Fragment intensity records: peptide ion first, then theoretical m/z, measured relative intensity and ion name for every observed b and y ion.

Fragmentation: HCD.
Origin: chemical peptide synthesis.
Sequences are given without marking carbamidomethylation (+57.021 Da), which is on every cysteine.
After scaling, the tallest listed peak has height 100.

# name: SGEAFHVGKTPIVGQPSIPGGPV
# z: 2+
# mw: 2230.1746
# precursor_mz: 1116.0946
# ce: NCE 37
x=215.1390 y=62.3 y2
x=272.1605 y=34.9 y3
x=274.1034 y=4.1 b3
x=329.1819 y=11.5 y4
x=426.2347 y=100.0 y5
x=492.2089 y=5.4 b5
x=539.3188 y=4.2 y6
x=629.2678 y=36.9 b6
x=723.4036 y=4.6 y8
x=728.3362 y=36.5 b7
x=754.8964 y=4.2 b15^2
x=785.3577 y=9.4 b8
x=913.4526 y=9.5 b9
x=1014.5003 y=5.9 b10
x=1224.6372 y=7.4 b12
x=1323.7056 y=7.5 b13
x=1508.7856 y=7.0 b15

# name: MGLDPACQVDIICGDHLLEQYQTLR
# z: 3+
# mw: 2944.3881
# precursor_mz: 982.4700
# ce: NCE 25
x=175.1190 y=5.9 y1
x=189.0692 y=21.9 b2
x=288.2030 y=1.2 y2
x=302.1533 y=20.0 b3
x=389.2507 y=3.4 y3
x=417.1802 y=99.3 b4
x=514.2330 y=4.6 b5
x=517.3093 y=1.8 y4
x=585.2701 y=13.3 b6
x=650.8541 y=6.0 y10^2
x=680.3726 y=2.8 y5
x=736.8782 y=4.3 y12^2
x=745.3008 y=6.5 b7
x=808.4312 y=5.6 y6
x=816.8936 y=9.3 y13^2
x=873.3593 y=3.2 b8
x=873.4356 y=11.2 y14^2
x=891.8840 y=3.4 b16^2
x=929.9777 y=9.5 y15^2
x=937.4738 y=9.3 y7
x=948.4261 y=4.2 b17^2
x=972.4277 y=6.4 b9
x=987.4911 y=20.3 y16^2
x=1004.9681 y=1.7 b18^2
x=1037.0253 y=16.4 y17^2
x=1050.5579 y=13.9 y8
x=1069.4894 y=1.8 b19^2
x=1087.4547 y=3.5 b10
x=1101.0546 y=16.5 y18^2
x=1163.6418 y=5.9 y9
x=1181.0699 y=22.1 y19^2
x=1200.5387 y=2.0 b11
x=1216.5885 y=13.6 y20^2
x=1265.1149 y=100.0 y21^2
x=1300.7008 y=2.9 y10
x=1313.6228 y=2.4 b12
x=1322.6283 y=17.0 y22^2
x=1407.6812 y=2.0 y24^2
x=1472.7493 y=1.5 y12
x=1632.7799 y=3.0 y13
x=1745.8639 y=1.1 y14

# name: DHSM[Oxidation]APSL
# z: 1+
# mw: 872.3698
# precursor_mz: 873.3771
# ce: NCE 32
x=219.1339 y=5.6 y2
x=253.0931 y=100.0 b2
x=316.1867 y=74.1 y3
x=340.1252 y=60.3 b3
x=387.2238 y=18.9 y4
x=487.1606 y=84.6 b4
x=534.2592 y=3.0 y5
x=558.1977 y=88.2 b5
x=621.2913 y=3.6 y6
x=655.2504 y=2.1 b6
x=742.2825 y=3.4 b7
x=758.3502 y=4.9 y7

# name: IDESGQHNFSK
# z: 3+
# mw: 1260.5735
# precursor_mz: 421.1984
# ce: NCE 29
x=147.1128 y=25.1 y1
x=229.1183 y=14.0 b2
x=234.1448 y=10.5 y2
x=409.2012 y=11.1 y7^2
x=452.7172 y=27.0 y8^2
x=495.2562 y=8.1 y4
x=517.2385 y=22.8 y9^2
x=574.7520 y=100.0 y10^2
x=632.3151 y=8.9 y5
x=817.3951 y=10.5 y7
x=904.4272 y=10.3 y8

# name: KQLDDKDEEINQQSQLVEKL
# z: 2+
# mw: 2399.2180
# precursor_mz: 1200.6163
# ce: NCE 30
x=257.1608 y=17.9 b2
x=260.1969 y=52.9 y2
x=370.2449 y=23.0 b3
x=389.2395 y=54.0 y3
x=485.2718 y=75.0 b4
x=488.3079 y=66.2 y4
x=600.2988 y=100.0 b5
x=601.3920 y=32.3 y5
x=728.3937 y=39.5 b6
x=729.4505 y=17.9 y6
x=816.4825 y=43.7 y7
x=843.4207 y=72.1 b7
x=900.4240 y=56.9 b15^2
x=944.5411 y=27.2 y8
x=956.9660 y=65.5 b16^2
x=972.4633 y=32.1 b8
x=1006.5002 y=79.0 b17^2
x=1071.0215 y=67.4 b18^2
x=1101.5059 y=39.5 b9
x=1135.0690 y=88.7 b19^2
x=1136.5688 y=33.0 y19^2
x=1186.6426 y=67.2 y10
x=1214.5900 y=66.4 b10
x=1299.7267 y=11.4 y11
x=1328.6328 y=11.9 b11

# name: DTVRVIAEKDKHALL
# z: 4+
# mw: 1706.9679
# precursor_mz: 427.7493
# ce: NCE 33
x=132.1019 y=100.0 y1
x=217.0819 y=45.5 b2
x=236.6293 y=24.3 b4^2
x=245.1860 y=46.7 y2
x=286.1635 y=7.3 b5^2
x=291.1921 y=4.2 y5^2
x=316.2231 y=2.1 y3
x=342.1977 y=2.0 y9^3
x=342.7056 y=1.9 b6^2
x=348.7056 y=4.5 y6^2
x=378.2242 y=1.2 b7^2
x=412.7531 y=29.4 y7^2
x=453.2820 y=16.0 y4
x=464.9489 y=18.5 y12^3
x=472.2514 y=62.1 b4
x=477.2744 y=15.5 y8^2
x=497.9717 y=70.7 y13^3
x=506.7929 y=4.3 b9^2
x=512.7929 y=72.9 y9^2
x=526.2984 y=7.0 b14^3
x=531.6543 y=16.1 y14^3
x=564.3064 y=2.9 b10^2
x=569.3350 y=15.6 y10^2
x=571.3198 y=39.1 b5
x=581.3770 y=8.6 y5
x=618.8691 y=2.0 y11^2
x=684.4039 y=6.1 b6
x=696.4039 y=14.1 y6
x=732.4019 y=4.2 b13^2
x=755.4410 y=3.5 b7
x=824.4988 y=9.1 y7
x=884.4836 y=1.8 b8
x=953.5414 y=1.7 y8
x=1024.5786 y=2.2 y9

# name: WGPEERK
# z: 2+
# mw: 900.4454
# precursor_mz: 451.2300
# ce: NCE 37
x=147.1128 y=11.7 y1
x=244.1080 y=6.6 b2
x=303.2139 y=11.8 y2
x=329.6796 y=42.4 y5^2
x=358.1903 y=9.4 y6^2
x=432.2565 y=32.1 y3
x=561.2991 y=29.4 y4
x=658.3519 y=59.1 y5
x=715.3734 y=100.0 y6

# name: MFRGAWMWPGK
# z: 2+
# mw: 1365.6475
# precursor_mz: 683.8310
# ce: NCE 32
x=147.1128 y=15.1 y1
x=204.1343 y=19.2 y2
x=279.1162 y=0.4 b2
x=301.1870 y=100.0 y3
x=375.1812 y=1.1 b6^2
x=402.6967 y=2.5 y6^2
x=435.2173 y=2.7 b3
x=440.7015 y=1.7 b7^2
x=487.2664 y=8.8 y4
x=492.2387 y=0.4 b4
x=533.7411 y=2.4 b8^2
x=544.7766 y=0.4 y9^2
x=563.2759 y=2.0 b5
x=582.2675 y=2.0 b9^2
x=618.3068 y=1.8 y5
x=618.3108 y=1.8 y10^2
x=749.3552 y=9.1 b6
x=804.3862 y=1.2 y6
x=880.3957 y=39.3 b7
x=932.4447 y=1.2 y8
x=1066.4750 y=56.2 b8
x=1088.5458 y=0.4 y9
x=1220.5492 y=4.1 b10
x=1235.6143 y=0.3 y10

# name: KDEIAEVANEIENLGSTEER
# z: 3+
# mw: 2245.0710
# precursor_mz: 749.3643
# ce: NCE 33
x=175.1190 y=13.8 y1
x=304.1616 y=10.8 y2
x=433.2041 y=3.1 y3
x=485.7456 y=2.8 b9^2
x=534.2518 y=7.4 y4
x=550.2669 y=9.0 b10^2
x=557.2930 y=4.2 b5
x=574.2831 y=2.2 y10^2
x=621.2839 y=15.8 y5
x=671.3303 y=1.7 b12^2
x=678.3053 y=100.0 y6
x=686.3356 y=11.3 b6
x=728.3517 y=2.8 b13^2
x=784.8937 y=2.7 b14^2
x=785.4039 y=14.3 b7
x=791.3893 y=16.0 y7
x=856.4411 y=9.8 b8
x=905.4323 y=27.5 y8
x=970.4840 y=9.8 b9
x=1034.4749 y=34.6 y9
x=1036.4869 y=2.7 b19^2
x=1099.5266 y=18.2 b10
x=1147.5590 y=6.7 y10
x=1212.6107 y=4.1 b11
x=1341.6532 y=2.3 b12